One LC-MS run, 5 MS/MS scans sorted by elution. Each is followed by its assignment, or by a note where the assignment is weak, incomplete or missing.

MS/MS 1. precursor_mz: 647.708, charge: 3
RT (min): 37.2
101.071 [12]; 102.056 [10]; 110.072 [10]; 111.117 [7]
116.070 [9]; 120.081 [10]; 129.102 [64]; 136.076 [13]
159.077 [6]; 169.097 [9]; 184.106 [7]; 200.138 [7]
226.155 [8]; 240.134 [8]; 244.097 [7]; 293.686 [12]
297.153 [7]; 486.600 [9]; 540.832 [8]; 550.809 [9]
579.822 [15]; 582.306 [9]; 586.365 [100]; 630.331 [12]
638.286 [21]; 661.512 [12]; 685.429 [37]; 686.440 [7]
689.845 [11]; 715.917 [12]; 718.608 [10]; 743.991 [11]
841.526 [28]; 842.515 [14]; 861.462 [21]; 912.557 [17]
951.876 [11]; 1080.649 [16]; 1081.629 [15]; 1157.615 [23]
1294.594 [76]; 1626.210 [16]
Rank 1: KTTTLSGTAPAAGVVPSRVK
P(correct): 90%
Chemical formula: C84H149N25O27; Taxon: Homo sapiens; Observed mass: 1940.102 Da; Residues whose order the peaks leave open: K1-A9, P10-A11, P16-K20
Labelled peaks: [(129.10, "y1-H2O"), (240.13, "internal APA"), (293.69, "y5++"), (297.15, "internal PAAG"), (540.83, "y11++"), (550.81, "b12++"), (586.37, "y5"), (685.43, "y6"), (841.53, "y8"), (861.46, "b9"), (912.56, "y9"), (1080.65, "y11"), (1157.62, "b13")]

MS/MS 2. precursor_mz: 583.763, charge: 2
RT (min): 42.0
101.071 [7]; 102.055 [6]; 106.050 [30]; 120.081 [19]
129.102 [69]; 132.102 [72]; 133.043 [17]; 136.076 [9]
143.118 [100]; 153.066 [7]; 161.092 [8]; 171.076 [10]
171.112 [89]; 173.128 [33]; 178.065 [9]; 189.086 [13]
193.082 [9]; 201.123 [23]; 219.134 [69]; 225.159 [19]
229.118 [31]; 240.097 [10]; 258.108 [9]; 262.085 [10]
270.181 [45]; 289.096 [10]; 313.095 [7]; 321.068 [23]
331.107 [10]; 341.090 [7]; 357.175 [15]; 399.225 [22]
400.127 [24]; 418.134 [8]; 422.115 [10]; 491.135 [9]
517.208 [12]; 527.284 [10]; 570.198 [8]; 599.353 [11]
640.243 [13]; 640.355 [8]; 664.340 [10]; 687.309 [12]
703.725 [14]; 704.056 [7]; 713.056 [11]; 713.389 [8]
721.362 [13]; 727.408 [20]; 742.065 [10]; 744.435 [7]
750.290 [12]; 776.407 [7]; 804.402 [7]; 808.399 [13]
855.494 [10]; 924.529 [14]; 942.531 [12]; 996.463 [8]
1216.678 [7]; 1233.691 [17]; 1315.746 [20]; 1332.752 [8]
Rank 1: GIVEQC(cam)C(cam)TSI
P(correct): 98%
Chemical formula: C46H79N13O18S2; Taxon: Homo sapiens; Observed mass: 1165.511 Da; Residues whose order the peaks leave open: G1-I2, C7-T8
Labelled peaks: [(101.07, "imm Q"), (102.06, "imm E"), (132.10, "y1"), (133.04, "imm C(cam)"), (143.12, "a2"), (171.11, "b2"), (201.12, "y2-H2O"), (219.13, "y2"), (270.18, "b3"), (357.18, "internal VEQ"), (399.23, "b4"), (422.12, "internal C(cam)C(cam)T"), (517.21, "internal VEQC(cam)"), (527.28, "b5"), (640.24, "y5"), (687.31, "b6"), (750.29, "y6-H2O")]

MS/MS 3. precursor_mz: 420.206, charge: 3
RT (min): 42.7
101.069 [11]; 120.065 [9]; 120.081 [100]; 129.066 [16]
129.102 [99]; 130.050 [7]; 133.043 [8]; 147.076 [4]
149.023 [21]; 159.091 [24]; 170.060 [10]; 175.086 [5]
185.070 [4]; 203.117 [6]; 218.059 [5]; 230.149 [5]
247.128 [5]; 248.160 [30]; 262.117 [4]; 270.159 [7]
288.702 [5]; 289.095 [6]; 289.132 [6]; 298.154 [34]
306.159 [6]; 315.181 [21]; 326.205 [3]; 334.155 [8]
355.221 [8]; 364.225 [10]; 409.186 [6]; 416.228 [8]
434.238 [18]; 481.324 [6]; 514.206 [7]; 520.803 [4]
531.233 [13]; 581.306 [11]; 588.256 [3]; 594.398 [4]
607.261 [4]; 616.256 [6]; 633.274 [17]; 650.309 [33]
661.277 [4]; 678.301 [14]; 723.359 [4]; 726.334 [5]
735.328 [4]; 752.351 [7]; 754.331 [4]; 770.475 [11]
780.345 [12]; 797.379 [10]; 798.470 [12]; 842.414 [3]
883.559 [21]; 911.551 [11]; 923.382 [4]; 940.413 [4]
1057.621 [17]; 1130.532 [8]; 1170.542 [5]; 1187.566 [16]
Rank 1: AGC(cam)KNFFWKT
P(correct): 99%
Chemical formula: C59H83N15O14S; Observed mass: 1257.596 Da; Residues whose order the peaks leave open: none
Labelled peaks: [(101.07, "a2"), (120.07, "y1"), (120.08, "imm F"), (129.07, "b2"), (133.04, "imm C(cam)"), (159.09, "imm W"), (230.15, "y2-H2O"), (248.16, "y2"), (289.10, "b3"), (409.19, "internal NFF"), (416.23, "y3-H2O"), (434.24, "y3"), (514.21, "b5-NH3"), (531.23, "b5"), (581.31, "y4"), (650.31, "a6"), (661.28, "b6-NH3"), (678.30, "b6"), (842.41, "y6"), (1130.53, "y8"), (1170.54, "y9-NH3"), (1187.57, "y9")]

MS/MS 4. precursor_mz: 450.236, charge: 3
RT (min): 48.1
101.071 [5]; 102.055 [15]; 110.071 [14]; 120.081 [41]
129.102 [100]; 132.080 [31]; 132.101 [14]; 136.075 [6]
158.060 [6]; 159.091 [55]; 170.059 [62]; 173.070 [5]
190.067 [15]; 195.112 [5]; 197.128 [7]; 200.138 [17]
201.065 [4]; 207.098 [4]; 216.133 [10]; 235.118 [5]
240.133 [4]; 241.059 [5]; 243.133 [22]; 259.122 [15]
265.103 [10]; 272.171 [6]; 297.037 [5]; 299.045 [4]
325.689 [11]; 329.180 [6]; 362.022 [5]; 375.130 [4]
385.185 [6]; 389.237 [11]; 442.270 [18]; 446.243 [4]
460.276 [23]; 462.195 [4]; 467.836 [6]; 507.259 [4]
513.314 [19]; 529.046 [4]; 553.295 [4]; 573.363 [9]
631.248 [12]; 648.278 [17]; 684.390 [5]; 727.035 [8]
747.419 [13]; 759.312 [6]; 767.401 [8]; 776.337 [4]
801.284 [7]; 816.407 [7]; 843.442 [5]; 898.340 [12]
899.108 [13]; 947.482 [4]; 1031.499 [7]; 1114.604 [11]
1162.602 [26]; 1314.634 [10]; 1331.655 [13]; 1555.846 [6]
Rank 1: WSKMDQLAKEL
P(correct): 99%
Chemical formula: C60H97N15O18S; Taxon: Homo sapiens; Observed mass: 1347.686 Da; Residues whose order the peaks leave open: S2-K3, M4-D5, K9-E10
Labelled peaks: [(101.07, "imm Q"), (102.06, "imm E"), (132.10, "y1"), (159.09, "imm W"), (243.13, "y2-H2O"), (329.18, "internal AKE"), (375.13, "internal MDQ"), (385.19, "b3-NH3"), (389.24, "y3"), (442.27, "y4-H2O"), (460.28, "y4"), (573.36, "y5"), (631.25, "b5-NH3"), (648.28, "b5"), (684.39, "y6-NH3"), (759.31, "b6-NH3"), (776.34, "b6"), (947.48, "y8"), (1162.60, "y10")]

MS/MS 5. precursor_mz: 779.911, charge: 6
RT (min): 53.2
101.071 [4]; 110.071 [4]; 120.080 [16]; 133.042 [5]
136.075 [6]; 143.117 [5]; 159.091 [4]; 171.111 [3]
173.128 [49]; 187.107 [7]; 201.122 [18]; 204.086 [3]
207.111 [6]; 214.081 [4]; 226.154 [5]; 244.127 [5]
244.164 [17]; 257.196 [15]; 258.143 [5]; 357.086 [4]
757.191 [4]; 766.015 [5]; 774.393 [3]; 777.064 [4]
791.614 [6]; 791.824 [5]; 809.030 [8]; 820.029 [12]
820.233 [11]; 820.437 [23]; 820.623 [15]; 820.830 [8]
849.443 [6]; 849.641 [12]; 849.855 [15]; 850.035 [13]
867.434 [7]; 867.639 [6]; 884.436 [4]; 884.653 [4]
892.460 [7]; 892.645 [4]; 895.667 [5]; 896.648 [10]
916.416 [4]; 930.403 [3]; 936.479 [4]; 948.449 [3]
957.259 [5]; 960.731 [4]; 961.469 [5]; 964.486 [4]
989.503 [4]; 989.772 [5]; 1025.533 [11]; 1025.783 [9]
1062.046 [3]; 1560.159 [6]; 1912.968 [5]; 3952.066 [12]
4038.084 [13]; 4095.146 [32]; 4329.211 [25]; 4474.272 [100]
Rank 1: unknown
Observed mass: 4673.422 Da

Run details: Species listed for the study: Homo sapiens and Mus musculus. Islet or cell lysis in guanidine HCl, organic solvent precipitation, Oasis PRiME HLB µElution SPE, reduction and alkylation of lysates; nano LC-ESI positive on Q Exactive Plus, top-10 DDA plus targeted product ion scans; PEAKS search. Protease treatment was omitted before the peptides were measured.